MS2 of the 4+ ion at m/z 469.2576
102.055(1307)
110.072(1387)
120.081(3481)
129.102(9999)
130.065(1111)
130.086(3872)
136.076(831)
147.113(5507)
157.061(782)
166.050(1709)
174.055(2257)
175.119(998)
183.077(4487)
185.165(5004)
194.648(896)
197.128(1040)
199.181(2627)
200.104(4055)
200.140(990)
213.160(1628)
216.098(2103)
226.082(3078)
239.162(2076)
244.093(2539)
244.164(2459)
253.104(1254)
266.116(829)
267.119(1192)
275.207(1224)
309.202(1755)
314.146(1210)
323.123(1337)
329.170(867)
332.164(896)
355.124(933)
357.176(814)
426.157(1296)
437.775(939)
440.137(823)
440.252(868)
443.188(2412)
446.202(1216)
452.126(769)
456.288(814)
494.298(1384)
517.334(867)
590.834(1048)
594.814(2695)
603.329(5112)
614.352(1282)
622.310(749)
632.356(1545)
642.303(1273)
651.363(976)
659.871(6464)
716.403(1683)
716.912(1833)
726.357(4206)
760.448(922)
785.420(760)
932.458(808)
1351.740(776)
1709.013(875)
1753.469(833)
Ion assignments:
mz,ion
147.113,y1
275.207,y2
194.648,y3 2+
517.334,y4
632.356,y5
760.448,y6
494.298,y8 2+
603.329,y9 2+
659.871,y10 2+
440.252,y10 3+
716.403,y11 2+
200.104,b2
314.146,b3
443.188,b4
129.102,y1-H2O
130.086,y1-NH3
614.352,y5-H2O
594.814,y9-NH3 2+
651.363,y10-NH3 2+
183.077,b2-NH3
426.157,b4-NH3
357.176,internal NEL
446.202,internal IW(+31.99)N
102.055,Imm-E
Proposed sequence: AQNELIW(+31.99)NIKDELKK [90%]
PTMs: dioxidation on W7 | Molecular formula: C83H136N22O27 | Bonds covered: 12 of 14 | Source protein: Poly [ADP-ribose] polymerase 1 (Parp1, P11103) | Residues: 240-254 | Order taken from the database: A1-Q2, N8-I9

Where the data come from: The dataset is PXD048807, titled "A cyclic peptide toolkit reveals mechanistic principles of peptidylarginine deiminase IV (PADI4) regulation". The sample was sourced from Mus musculus. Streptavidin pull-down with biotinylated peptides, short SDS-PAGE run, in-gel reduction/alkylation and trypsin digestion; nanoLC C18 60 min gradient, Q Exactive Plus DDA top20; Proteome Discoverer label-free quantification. Experimental condition: strain: E14 mouse embryonic stem cells; material: cell lysate; genotype: stable expression of human PADI4; extract: cyclic peptide pull-down. For digestion, trypsin was used. Method used for fragmentation: HCD.